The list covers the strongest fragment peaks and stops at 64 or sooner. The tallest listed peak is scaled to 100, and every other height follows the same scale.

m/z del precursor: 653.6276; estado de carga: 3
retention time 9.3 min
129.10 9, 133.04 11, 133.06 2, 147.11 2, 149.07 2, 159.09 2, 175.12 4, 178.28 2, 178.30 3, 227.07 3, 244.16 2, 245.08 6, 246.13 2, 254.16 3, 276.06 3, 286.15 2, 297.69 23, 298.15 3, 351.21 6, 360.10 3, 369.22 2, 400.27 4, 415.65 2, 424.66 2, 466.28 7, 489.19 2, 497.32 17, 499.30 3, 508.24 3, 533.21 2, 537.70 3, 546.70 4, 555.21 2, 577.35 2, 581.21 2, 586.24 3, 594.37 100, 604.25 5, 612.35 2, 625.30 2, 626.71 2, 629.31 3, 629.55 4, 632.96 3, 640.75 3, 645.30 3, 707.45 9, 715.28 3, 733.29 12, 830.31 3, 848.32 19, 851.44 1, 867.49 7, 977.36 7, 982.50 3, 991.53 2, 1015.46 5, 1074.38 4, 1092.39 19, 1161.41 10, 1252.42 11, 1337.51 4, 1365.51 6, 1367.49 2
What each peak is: y1 +K at 147.11, y2 +P at 244.16, y3 +R at 400.27, y4 +P at 497.32, y5 +P at 594.37, y5++ at 297.69, y6 +L at 707.45, y7 +C(+57.02) at 867.49, b2 +ER at 286.15, b4 +C(+57.02)S at 533.21, b5 +A at 604.25, b6 +E at 733.29, b7 +D at 848.32, b7++ at 424.66, b8 +E at 977.36, b9 +D at 1092.39, b9++ at 546.70, b10 +C(+57.02) at 1252.42, b10++ at 626.71, b11 +L at 1365.51, y1-H2O at 129.10, b5-H2O at 586.24, b6-H2O at 715.28, b7-H2O at 830.31, b7-H2O++ at 415.65, b9-H2O at 1074.38, b9-H2O++ at 537.70, a11 at 1337.51, int(ED-H2O) at 227.07, int(ED) at 245.08, int(PR) at 254.16, int(DC(+57.02)) at 276.06, int(PPR) at 351.21, int(DED) at 360.10, immonium C(cam) at 133.04
Proposed peptides: {"ERC(+57.02)SAEDEDC(+57.02)LPPRPK": "firm, 99%"}
Modified residues: carbamidomethylation on C3 and carbamidomethylation on C10
Formula: C78H127N25O30S2
Precursor mass error: -0.6 ppm
Bond coverage: 13 of 15
Residues the ladder does not order: E1-R2, C3-S4

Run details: The sample under study is from Mus musculus. Sample conditions: material: chromatoid body from testis; genotype: control (Smg6 floxed, Ngn3-Cre negative); extract: DDX4 immunoprecipitation (chromatoid body isolation). Proteins were digested with trypsin. Instrument used: LTQ Orbitrap Elite. Fragmentation used: HCD.